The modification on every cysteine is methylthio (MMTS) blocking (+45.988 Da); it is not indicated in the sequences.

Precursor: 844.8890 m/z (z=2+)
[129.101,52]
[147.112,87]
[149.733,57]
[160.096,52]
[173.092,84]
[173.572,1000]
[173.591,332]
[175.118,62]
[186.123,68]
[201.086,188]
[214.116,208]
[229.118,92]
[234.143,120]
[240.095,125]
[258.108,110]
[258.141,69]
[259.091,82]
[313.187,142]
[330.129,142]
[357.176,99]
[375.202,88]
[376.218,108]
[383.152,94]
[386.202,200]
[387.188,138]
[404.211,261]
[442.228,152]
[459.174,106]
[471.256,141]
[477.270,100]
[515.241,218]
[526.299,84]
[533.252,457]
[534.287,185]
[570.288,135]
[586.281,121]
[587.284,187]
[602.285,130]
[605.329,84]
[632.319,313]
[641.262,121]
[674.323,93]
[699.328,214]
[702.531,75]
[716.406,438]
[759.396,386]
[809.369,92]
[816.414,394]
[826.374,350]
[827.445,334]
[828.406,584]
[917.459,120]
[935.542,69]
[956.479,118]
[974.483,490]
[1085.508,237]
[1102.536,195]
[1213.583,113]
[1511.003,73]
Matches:
#1 AEEEQQGTGPGAGTAASK (99%)
Formula: C67H109N21O30 | Theoretical neutral mass: 1687.7649 Da | Cleavages seen: 15 of 17 | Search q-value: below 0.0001 | Protein: Rho GTPase-activating protein 45 (Arhgap45, Q3TBD2) | Residues: 425-442 | Protein's organism: Mus musculus | Neutral mass: 1687.763 Da | Order not fixed by the main ion series: P10-G11
Ion assignments: [(147.112, "y1"), (234.143, "y2"), (376.218, "y4"), (477.270, "y5"), (534.287, "y6"), (605.329, "y7"), (759.396, "y9"), (816.414, "y10"), (917.459, "y11"), (974.483, "y12"), (1102.536, "y13"), (809.369, "y17(2+)"), (201.086, "b2"), (330.129, "b3"), (459.174, "b4"), (129.101, "y1-H2O"), (956.479, "y12-H2O"), (1085.508, "y13-NH3"), (1213.583, "y14-NH3"), (173.092, "a2")]

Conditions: The sample was obtained from Mus musculus. Sample details: material: lacrimal gland; strain: NOR/LtJ (NOD-derived); health: Sjögren's disease model (dry eye); time: 38 weeks of age; extract: urea lysate, S-Trap tryptic digest. Proteins were cut into peptides with trypsin. Instrument = Orbitrap Fusion ETD; fragmentation = HCD.